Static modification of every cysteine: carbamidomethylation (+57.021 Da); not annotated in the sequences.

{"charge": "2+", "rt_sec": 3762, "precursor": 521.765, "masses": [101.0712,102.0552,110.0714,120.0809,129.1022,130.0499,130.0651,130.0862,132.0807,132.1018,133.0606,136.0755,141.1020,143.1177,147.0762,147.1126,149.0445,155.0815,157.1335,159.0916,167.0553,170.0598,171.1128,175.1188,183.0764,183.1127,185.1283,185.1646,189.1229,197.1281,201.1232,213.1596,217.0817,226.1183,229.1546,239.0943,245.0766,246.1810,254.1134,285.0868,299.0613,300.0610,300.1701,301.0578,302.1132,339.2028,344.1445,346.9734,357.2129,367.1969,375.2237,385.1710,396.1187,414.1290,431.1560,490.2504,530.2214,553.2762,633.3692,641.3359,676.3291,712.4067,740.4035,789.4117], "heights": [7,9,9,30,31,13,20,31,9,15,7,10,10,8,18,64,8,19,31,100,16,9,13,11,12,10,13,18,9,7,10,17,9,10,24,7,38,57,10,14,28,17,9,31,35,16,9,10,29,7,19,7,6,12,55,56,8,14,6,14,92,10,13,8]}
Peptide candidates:
1. [-17.0265]-QAALWDEVK (99%)
Calculated monoisotopic mass: 1041.5131 Da; Share of listed intensity explained: 65%; Neutral mass: 1041.515 Da; Stretches of unproven order: Q1-A2
Fragment matches:
147.11  y1
246.18  y2
375.22  y3
490.25  y4
676.33  y5
789.41  y6
183.08  b2
254.11  b3
367.20  b4
553.28  b5
129.10  y1-18
130.09  y1-17
229.15  y2-17
357.21  y3-18
155.08  a2
226.12  a3
339.20  a4
157.13  AL-28 internal
185.13  AL internal
217.08  DE-28 internal
245.08  DE internal
300.17  LW internal
302.11  WD internal
344.14  DEV internal
431.16  WDE internal
530.22  WDEV internal
101.07  immonium Q
102.06  immonium E
159.09  immonium W

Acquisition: Sample origin: Synechococcus elongatus PCC 7942 = FACHB-805. Sample conditions: strain: PCC 7942; material: isolated thylakoid membranes; genotype: wild type; medium: BG11; treatment: growth light (40 µmol photons m-2 s-1); time: 14 days. Digestion enzyme: trypsin. Acquired on Q Exactive.